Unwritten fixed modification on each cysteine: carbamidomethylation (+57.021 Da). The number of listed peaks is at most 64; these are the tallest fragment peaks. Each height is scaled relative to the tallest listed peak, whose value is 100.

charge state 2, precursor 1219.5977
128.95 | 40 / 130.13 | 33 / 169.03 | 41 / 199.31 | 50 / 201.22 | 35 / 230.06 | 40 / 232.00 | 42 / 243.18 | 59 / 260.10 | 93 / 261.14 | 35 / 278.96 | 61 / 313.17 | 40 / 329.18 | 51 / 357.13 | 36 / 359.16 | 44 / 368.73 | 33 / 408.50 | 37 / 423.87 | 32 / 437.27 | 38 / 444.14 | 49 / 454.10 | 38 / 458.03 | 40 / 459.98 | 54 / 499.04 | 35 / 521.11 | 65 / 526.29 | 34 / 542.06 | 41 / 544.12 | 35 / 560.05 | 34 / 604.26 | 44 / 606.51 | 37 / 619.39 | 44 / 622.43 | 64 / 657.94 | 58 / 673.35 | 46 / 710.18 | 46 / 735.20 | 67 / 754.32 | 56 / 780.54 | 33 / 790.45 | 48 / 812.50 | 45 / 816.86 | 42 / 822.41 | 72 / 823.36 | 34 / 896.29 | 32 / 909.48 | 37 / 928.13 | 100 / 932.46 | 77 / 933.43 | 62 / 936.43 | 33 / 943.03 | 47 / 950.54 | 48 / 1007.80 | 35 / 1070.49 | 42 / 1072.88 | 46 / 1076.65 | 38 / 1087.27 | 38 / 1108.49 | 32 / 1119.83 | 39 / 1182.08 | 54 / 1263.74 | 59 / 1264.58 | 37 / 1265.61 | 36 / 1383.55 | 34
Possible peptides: {"VCSENLDLEDSLLQSLTSSSLK": 0.90}
Elemental formula: C101H172N26O41S | Calculated mass: 2437.1894 Da | Mass error: -3.5 ppm | Bonds covered: 6 of 21 | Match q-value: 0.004
Assignments:
mz,ion
232.00,a2
260.10,b2 or y2
521.11,y5
622.43,y6
735.20,y7
822.41,y8
823.36,y8+i
950.54,y9
1263.74,y12
1264.58,y12+i

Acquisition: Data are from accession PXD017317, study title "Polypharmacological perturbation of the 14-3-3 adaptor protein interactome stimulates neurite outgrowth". The material is from Rattus norvegicus. Recorded for this sample: material: cortical neuron lysate; time: 7 days in vitro; extract: GST-14-3-3 epsilon pull-down. Proteolysis: trypsin. These spectra were measured on Orbitrap Fusion. Fragment m/z values are accurate only to about 0.5.